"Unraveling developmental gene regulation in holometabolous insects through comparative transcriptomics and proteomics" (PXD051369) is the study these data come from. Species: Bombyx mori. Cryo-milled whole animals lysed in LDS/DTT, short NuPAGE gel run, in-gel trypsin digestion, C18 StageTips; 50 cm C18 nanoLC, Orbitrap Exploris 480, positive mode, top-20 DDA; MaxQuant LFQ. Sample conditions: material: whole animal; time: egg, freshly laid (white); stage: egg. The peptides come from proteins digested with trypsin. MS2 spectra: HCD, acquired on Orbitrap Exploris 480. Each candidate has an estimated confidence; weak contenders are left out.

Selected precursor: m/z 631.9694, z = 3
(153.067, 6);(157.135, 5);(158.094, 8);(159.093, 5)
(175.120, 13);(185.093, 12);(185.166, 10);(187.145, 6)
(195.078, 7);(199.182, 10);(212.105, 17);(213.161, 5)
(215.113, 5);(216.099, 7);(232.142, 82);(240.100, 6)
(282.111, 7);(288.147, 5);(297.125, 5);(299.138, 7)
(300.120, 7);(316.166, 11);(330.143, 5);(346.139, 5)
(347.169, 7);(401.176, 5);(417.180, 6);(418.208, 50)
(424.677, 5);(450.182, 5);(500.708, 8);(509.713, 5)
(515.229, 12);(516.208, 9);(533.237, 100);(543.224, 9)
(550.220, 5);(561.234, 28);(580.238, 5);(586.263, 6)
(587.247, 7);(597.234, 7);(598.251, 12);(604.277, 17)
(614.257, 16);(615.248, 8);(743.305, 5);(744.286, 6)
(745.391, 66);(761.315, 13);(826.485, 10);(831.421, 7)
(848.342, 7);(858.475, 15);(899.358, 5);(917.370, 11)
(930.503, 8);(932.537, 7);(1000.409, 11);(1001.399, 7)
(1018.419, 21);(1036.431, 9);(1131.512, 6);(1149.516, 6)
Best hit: NPSPDSYSSTLIVDADGR (probable); else PNSPDSYSSTLIVDADGR (unlikely)
Two adjacent residues could be the other way round.
Mods: none; Molecular formula: C79H124N22O32; Calculated mass: 1892.8752 Da; Precursor error: +5.9 ppm; Bond coverage: 12 of 17; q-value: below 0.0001; Order not fixed by the main ion series: N1-P2, P4-S6, S9-T10, I12-V13
Identified fragments, taking the likeliest candidate:
(153.067, 6) <unknown>;(157.135, 5) <unknown>;(158.094, 8) <y1-NH3>;(159.093, 5) <unknown>
(175.120, 13) <y1>;(185.093, 12) <internal PS>;(185.166, 10) <internal IV-CO>;(187.145, 6) <unknown>
(195.078, 7) <b2-NH3>;(199.182, 10) <unknown>;(212.105, 17) <b2>;(213.161, 5) <internal IV>
(215.113, 5) <y2-NH3>;(216.099, 7) <unknown>;(232.142, 82) <y2>;(240.100, 6) <unknown>
(282.111, 7) <b3-NH3>;(288.147, 5) <unknown>;(297.125, 5) <unknown>;(299.138, 7) <b3>
(300.120, 7) <internal SPD>;(316.166, 11) <unknown>;(330.143, 5) <y3-NH3>;(346.139, 5) <unknown>
(347.169, 7) <y3>;(401.176, 5) <unknown>;(417.180, 6) <unknown>;(418.208, 50) <y4>
(424.677, 5) <unknown>;(450.182, 5) <unknown>;(500.708, 8) <unknown>;(509.713, 5) <unknown>
(515.229, 12) <y5-H2O>;(516.208, 9) <y5-NH3>;(533.237, 100) <y5>;(543.224, 9) <unknown>
(550.220, 5) <internal PDSYS>;(561.234, 28) <unknown>;(580.238, 5) <b6-H2O>;(586.263, 6) <unknown>
(587.247, 7) <unknown>;(597.234, 7) <unknown>;(598.251, 12) <b6>;(604.277, 17) <unknown>
(614.257, 16) <unknown>;(615.248, 8) <unknown>;(743.305, 5) <b7-H2O>;(744.286, 6) <b7-NH3>
(745.391, 66) <y7>;(761.315, 13) <b7>;(826.485, 10) <unknown>;(831.421, 7) <unknown>
(848.342, 7) <b8>;(858.475, 15) <y8>;(899.358, 5) <unknown>;(917.370, 11) <b9-H2O>
(930.503, 8) <unknown>;(932.537, 7) <unknown>;(1000.409, 11) <unknown>;(1001.399, 7) <unknown>
(1018.419, 21) <b10-H2O>;(1036.431, 9) <b10>;(1131.512, 6) <b11-H2O>;(1149.516, 6) <b11>